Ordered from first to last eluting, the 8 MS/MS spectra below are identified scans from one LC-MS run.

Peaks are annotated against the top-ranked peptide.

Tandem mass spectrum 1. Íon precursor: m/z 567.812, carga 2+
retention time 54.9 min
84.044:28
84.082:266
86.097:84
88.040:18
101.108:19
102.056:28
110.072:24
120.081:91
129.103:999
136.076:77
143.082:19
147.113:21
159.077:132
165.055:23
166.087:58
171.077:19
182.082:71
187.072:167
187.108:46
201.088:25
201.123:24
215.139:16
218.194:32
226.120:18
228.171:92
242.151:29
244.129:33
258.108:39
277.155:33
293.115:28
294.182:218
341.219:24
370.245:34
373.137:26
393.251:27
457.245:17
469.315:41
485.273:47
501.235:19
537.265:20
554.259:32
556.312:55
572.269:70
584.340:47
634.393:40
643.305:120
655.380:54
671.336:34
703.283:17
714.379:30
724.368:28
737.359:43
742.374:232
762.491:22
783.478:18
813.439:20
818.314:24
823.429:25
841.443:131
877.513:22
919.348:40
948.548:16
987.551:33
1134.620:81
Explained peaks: 84.082 -> imm(K-NH3); 88.040 -> a1; 101.108 -> imm(K); 120.081 -> imm(F); 159.077 -> a2; 166.087 -> y1; 187.072 -> b2; 242.151 -> int AAV; 258.108 -> b3; 277.155 -> y2-NH3; 294.182 -> y2; 341.219 -> int AAVV; 370.245 -> int KAAV; 373.137 -> b4; 393.251 -> y3; 485.273 -> b10^2; 501.235 -> b5; 554.259 -> b6-H2O; 572.269 -> b6; 634.393 -> y6; 643.305 -> b7; 714.379 -> a8; 724.368 -> b8-H2O; 742.374 -> b8; 762.491 -> y7; 823.429 -> b9-H2O; 841.443 -> b9; 877.513 -> y8; 948.548 -> y9; 1134.620 -> precursor
Shortlist:
1. DAADKAAVVKF (99%)
Calculated mass: 1133.6081 Da; Protein: Heterogeneous nuclear ribonucleoprotein A0 (HNRNPA0, Q13151)

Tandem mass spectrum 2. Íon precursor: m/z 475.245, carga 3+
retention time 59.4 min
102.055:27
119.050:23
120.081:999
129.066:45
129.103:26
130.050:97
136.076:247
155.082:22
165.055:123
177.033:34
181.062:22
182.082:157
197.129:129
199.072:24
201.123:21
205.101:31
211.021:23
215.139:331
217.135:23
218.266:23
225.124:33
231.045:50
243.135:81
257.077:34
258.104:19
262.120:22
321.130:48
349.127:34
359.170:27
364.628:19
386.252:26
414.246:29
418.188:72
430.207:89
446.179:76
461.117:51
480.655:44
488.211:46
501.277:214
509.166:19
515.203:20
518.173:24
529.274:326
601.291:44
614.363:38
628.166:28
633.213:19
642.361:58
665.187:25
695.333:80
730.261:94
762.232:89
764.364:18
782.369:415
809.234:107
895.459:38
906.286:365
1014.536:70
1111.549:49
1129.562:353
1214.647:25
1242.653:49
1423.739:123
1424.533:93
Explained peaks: 102.055 -> imm(E); 136.076 -> imm(Y); 182.082 -> y1; 359.170 -> b3; 414.246 -> int SRAV; 430.207 -> b4; 488.211 -> int SERD; 501.277 -> a5; 529.274 -> b5; 614.363 -> a6; 642.361 -> b6; 695.333 -> y5; 764.364 -> y6-H2O; 782.369 -> y6; 895.459 -> y7; 1014.536 -> b9; 1111.549 -> b10-H2O; 1129.562 -> b10; 1214.647 -> a11; 1242.653 -> b11
Shortlist:
1. DSRAVLSERDLY (99%)
Calculated mass: 1422.7103 Da; Protein: A-kinase anchor protein 8-like (AKAP8L, Q9ULX6)

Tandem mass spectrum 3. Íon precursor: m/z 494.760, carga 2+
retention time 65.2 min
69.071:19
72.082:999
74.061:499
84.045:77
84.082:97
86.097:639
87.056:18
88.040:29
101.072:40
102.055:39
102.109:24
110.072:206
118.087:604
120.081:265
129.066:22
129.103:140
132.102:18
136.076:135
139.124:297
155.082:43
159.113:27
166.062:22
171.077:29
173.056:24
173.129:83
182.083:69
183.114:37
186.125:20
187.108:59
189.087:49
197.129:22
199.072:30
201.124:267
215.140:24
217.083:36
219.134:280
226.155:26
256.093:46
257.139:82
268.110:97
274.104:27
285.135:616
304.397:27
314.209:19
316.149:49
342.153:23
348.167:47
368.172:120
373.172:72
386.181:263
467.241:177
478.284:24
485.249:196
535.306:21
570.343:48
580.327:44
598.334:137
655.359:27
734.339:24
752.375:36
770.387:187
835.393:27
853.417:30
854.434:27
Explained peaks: 72.082 -> imm(V); 74.061 -> imm(T); 86.097 -> imm(L/I); 88.040 -> imm(D); 110.072 -> imm(H); 118.087 -> y1; 120.081 -> imm(F); 173.056 -> int GD; 189.087 -> int DT-CO; 199.072 -> int DT-H2O; 201.124 -> y2-H2O; 217.083 -> int DT; 219.134 -> y2; 256.093 -> int GDT-H2O; 257.139 -> a2; 274.104 -> int GDT; 285.135 -> b2; 314.209 -> int TVI; 316.149 -> y3-H2O; 368.172 -> b3-H2O; 373.172 -> y4-H2O; 386.181 -> b3; 467.241 -> b4-H2O; 485.249 -> b4; 570.343 -> a5; 580.327 -> b5-H2O; 598.334 -> b5; 655.359 -> b6; 752.375 -> b7-H2O; 770.387 -> b7; 853.417 -> b8-H2O
Shortlist:
1. FHTVIGDTV (99%)
Calculated mass: 987.5025 Da; Protein: Nucleolar protein 11 (NOL11, Q9H8H0)

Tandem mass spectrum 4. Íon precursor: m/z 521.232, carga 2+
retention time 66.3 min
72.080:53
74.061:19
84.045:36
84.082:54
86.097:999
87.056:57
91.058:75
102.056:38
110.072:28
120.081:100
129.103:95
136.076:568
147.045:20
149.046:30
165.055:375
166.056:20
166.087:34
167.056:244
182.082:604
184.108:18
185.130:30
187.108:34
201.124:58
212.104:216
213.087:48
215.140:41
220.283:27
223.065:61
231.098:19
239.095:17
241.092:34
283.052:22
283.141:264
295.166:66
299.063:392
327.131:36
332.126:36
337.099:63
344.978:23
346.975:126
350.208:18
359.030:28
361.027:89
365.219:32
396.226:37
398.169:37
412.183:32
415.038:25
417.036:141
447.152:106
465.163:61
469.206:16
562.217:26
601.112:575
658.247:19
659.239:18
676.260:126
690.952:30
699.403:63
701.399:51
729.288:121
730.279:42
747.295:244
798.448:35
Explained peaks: 84.045 -> imm(E-H2O); 86.097 -> imm(L/I); 87.056 -> imm(N); 102.056 -> a1; 136.076 -> imm(Y); 182.082 -> y1; 184.108 -> int PN-CO; 185.130 -> int AL; 212.104 -> int PN; 213.087 -> int DP; 283.141 -> int PNA; 295.166 -> y2; 327.131 -> int DPN; 332.126 -> b3-H2O; 396.226 -> int PNAL; 398.169 -> int DPNA; 447.152 -> b4-H2O; 465.163 -> b4; 562.217 -> b5; 658.247 -> b6-H2O; 659.239 -> b6-NH3; 676.260 -> b6; 729.288 -> b7-H2O; 747.295 -> b7
Shortlist:
1. EGYDPNALY (95%)
Calculated mass: 1040.4451 Da; Protein: Death-inducer obliterator 1 (DIDO1, Q9BTC0)

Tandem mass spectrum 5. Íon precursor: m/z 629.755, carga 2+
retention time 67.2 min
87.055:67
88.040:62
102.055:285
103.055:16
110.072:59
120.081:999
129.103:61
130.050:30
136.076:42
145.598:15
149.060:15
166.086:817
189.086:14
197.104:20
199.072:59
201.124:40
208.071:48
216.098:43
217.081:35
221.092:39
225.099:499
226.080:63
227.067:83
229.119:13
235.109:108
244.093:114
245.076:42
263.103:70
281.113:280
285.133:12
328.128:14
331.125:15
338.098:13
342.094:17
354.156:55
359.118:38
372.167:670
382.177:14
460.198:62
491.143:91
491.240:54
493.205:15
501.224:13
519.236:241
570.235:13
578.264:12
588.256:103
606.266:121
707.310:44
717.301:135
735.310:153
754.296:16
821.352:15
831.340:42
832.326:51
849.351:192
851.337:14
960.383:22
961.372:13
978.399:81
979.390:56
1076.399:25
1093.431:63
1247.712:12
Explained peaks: 87.055 -> imm(N); 88.040 -> imm(D); 102.055 -> imm(E); 110.072 -> imm(H); 120.081 -> imm(F); 166.086 -> y1; 189.086 -> int SE-CO; 197.104 -> a2; 199.072 -> int SE-H2O; 216.098 -> int EN-CO; 217.081 -> int SE; 225.099 -> b2; 226.080 -> int EN-H2O; 227.067 -> int ED-H2O; 235.109 -> int FS; 244.093 -> int EN; 245.076 -> int ED; 263.103 -> y2-H2O; 281.113 -> y2; 285.133 -> int HF; 331.125 -> int SEN; 354.156 -> b3-H2O; 359.118 -> int NED; 372.167 -> b3; 382.177 -> int FFS; 491.240 -> a4; 501.224 -> b4-H2O; 519.236 -> b4; 588.256 -> b5-H2O; 606.266 -> b5; 717.301 -> b6-H2O; 735.310 -> b6; 831.340 -> b7-H2O; 832.326 -> b7-NH3; 849.351 -> b7; 960.383 -> b8-H2O; 961.372 -> b8-NH3; 978.399 -> b8; 1076.399 -> b9-NH3; 1093.431 -> b9
Shortlist:
1. SHFFSENEDF (99%)
Calculated mass: 1257.4938 Da; Protein: E3 ubiquitin-protein ligase TRIM32 (TRIM32, Q13049)

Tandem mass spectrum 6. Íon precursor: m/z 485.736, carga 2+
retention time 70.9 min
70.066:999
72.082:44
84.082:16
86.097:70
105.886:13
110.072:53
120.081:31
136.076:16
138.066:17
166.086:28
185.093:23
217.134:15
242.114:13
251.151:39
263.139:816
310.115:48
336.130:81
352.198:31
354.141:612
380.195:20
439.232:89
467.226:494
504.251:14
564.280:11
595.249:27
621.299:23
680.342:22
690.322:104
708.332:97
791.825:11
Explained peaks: 70.066 -> imm(P); 86.097 -> imm(L/I); 110.072 -> imm(H); 120.081 -> imm(F); 166.086 -> y1; 185.093 -> int SP; 242.114 -> int PGS; 251.151 -> int HI; 263.139 -> y2; 336.130 -> b3-H2O; 352.198 -> int THI; 354.141 -> b3; 439.232 -> a4; 467.226 -> b4; 504.251 -> y5; 564.280 -> b5; 621.299 -> b6; 680.342 -> a7; 690.322 -> b7-H2O; 708.332 -> b7
Shortlist:
1. DTHIPGSPF (99%)
Calculated mass: 969.4556 Da; Protein: Filamin-A (FLNA, P21333)

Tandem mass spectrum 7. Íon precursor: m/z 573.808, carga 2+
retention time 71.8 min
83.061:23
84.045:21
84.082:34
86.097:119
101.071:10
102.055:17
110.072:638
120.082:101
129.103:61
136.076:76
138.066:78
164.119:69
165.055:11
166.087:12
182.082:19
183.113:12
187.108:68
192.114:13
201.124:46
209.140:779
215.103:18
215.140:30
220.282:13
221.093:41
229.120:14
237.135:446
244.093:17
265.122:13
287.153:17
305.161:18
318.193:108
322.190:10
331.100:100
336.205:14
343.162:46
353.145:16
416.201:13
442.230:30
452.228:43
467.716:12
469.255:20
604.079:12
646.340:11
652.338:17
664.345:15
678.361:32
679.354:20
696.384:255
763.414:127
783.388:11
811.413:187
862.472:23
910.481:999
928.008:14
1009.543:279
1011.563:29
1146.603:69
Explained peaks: 84.045 -> imm(Q-NH3); 101.071 -> imm(Q); 110.072 -> imm(H); 120.082 -> imm(F); 166.087 -> y1; 187.108 -> int VD-CO; 209.140 -> a2; 215.103 -> int VD; 237.135 -> b2; 244.093 -> int DQ; 305.161 -> y2-NH3; 318.193 -> b3-H2O; 322.190 -> y2; 336.205 -> b3; 343.162 -> int VDQ; 442.230 -> int VVDQ; 452.228 -> y3-NH3; 469.255 -> y3; 678.361 -> b6; 679.354 -> y5-NH3; 696.384 -> y5; 811.413 -> y6; 910.481 -> y7; 1009.543 -> y8; 1146.603 -> precursor
Shortlist:
1. HVVDQVFRF (99%)
Calculated mass: 1145.5982 Da; Protein: Nephrocystin-4 (NPHP4, O75161)

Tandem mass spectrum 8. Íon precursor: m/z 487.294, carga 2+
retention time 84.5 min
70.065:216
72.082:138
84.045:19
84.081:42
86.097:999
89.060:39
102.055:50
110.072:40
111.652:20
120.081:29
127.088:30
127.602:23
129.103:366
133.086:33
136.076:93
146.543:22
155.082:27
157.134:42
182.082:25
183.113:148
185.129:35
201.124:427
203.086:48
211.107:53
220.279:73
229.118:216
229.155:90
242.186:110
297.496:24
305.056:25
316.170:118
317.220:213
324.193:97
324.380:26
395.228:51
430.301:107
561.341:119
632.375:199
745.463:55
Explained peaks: 72.082 -> imm(V); 84.045 -> imm(E-H2O); 84.081 -> imm(K-NH3); 86.097 -> imm(L/I); 102.055 -> a1; 157.134 -> int IA-CO; 185.129 -> int IA; 201.124 -> a2; 203.086 -> int AM; 211.107 -> b2-H2O; 229.118 -> b2; 242.186 -> int IK; 316.170 -> int IAM; 317.220 -> y3; 324.193 -> b3-H2O; 395.228 -> b4-H2O; 430.301 -> y4; 561.341 -> y5; 632.375 -> y6; 745.463 -> y7
Shortlist:
1. EVIAMIKGL (99%)
Calculated mass: 972.5678 Da

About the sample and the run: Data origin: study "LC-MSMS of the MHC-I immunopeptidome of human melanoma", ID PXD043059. The specimen is from Homo sapiens. Sample conditions: extract: MHC class I immunoprecipitated peptides. Was there a digestion step? No, the peptides were measured without protease treatment. The mass spectrometer used for acquisition was orbitrap.